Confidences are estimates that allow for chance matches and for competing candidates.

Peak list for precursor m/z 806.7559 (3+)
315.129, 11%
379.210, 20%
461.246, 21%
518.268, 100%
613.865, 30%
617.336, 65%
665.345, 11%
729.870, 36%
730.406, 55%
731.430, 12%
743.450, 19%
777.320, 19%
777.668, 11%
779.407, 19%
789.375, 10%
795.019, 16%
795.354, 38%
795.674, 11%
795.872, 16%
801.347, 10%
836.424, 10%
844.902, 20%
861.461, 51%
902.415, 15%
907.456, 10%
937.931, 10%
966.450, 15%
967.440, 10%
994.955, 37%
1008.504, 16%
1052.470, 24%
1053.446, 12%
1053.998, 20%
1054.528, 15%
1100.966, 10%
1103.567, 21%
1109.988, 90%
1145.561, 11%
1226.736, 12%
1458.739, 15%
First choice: VLVDSGLSTKDVDEVMLVGGQTR (confidence 0.90)
Chemical formula: C102H176N28O37S
Precursor mass error: -0.5 ppm
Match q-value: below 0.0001
Neutral mass: 2417.246 Da
Peak labels: y4 (461.246); y5 (518.268); y6 (617.336); y8 (861.461); y21(2+) (1103.567); b13(2+) (665.345); b14 (1458.739); b14(2+) (729.870); b15(2+) (779.407)

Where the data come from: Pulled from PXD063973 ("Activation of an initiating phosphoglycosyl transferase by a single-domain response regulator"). Source organism: Myxococcus xanthus DK 1622. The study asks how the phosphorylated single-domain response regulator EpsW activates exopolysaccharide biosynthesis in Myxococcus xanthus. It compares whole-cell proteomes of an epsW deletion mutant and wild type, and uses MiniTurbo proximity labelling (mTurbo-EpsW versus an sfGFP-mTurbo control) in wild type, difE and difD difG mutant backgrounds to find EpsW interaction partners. Sample conditions: strain: DK1622 background; material: cells. Digestion: trypsin. Mass spectrometer: Orbitrap Exploris 480. Fragmentation method: HCD.